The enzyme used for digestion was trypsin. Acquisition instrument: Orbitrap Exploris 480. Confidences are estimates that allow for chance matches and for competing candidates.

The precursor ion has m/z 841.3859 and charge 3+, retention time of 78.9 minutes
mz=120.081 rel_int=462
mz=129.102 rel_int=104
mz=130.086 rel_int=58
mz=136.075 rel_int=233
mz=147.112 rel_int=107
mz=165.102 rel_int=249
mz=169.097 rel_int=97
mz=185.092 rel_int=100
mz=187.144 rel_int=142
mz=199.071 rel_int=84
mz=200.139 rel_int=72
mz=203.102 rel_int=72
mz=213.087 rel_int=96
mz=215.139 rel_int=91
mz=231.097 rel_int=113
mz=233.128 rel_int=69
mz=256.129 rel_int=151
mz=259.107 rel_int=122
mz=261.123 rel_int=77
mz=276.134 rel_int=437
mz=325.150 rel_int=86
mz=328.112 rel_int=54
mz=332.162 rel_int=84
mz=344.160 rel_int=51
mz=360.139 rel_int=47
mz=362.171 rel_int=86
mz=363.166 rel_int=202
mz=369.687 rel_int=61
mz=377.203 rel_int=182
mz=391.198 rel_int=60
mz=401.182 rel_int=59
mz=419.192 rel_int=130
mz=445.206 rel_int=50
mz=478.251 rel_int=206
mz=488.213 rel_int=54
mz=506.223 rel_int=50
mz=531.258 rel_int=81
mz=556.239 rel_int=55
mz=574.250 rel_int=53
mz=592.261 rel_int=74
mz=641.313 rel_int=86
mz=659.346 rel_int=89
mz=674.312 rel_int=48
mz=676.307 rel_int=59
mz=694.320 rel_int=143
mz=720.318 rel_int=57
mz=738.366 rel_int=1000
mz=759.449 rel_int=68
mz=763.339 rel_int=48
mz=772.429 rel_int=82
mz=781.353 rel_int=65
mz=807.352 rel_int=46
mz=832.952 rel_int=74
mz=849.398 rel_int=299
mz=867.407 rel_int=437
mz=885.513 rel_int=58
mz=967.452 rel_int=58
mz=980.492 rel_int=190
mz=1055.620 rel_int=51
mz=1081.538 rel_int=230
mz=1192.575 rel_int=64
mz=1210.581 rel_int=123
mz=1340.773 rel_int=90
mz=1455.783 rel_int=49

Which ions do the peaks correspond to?
y1 +K: 147.112
y3 +TE: 377.203
y4 +T: 478.251
y5 +Y: 641.313
y6 +P: 738.366
y6++: 369.687
y7 +E: 867.407
y8 +I: 980.492
y9 +T: 1081.538
y10 +E: 1210.581
b2 +FQ: 276.134
b3 +S: 363.166
b5 +PA: 531.258
b6 +Y: 694.320
b7 +S: 781.353
b9 +SV: 967.452
y1-H2O: 129.102
y1-NH3: 130.086
y7-H2O: 849.398
y10-H2O: 1192.575
b2-NH3: 259.107
b6-H2O: 676.307
b7-H2O: 763.339
internal PA: 169.097
internal SP: 185.092
internal TI-CO: 187.144
internal TT: 203.102
internal TE-H2O: 213.087
internal TI: 215.139
internal TE: 231.097
internal PY-CO: 233.128
internal SPA: 256.129
internal PY: 261.123
internal PAY: 332.162
internal PYT-H2O: 344.160
internal TEE: 360.139
internal PYT: 362.171
internal SPAY: 419.192
internal PAYSS: 506.223
internal PYTTE: 592.261
imm(F): 120.081
imm(Y): 136.075

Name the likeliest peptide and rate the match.
FQSPAYSSVDTEETIEPYTTEK (confident, 99%)

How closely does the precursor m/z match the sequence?
The mass error is -1.0 ppm, as the calculated m/z is 841.3867.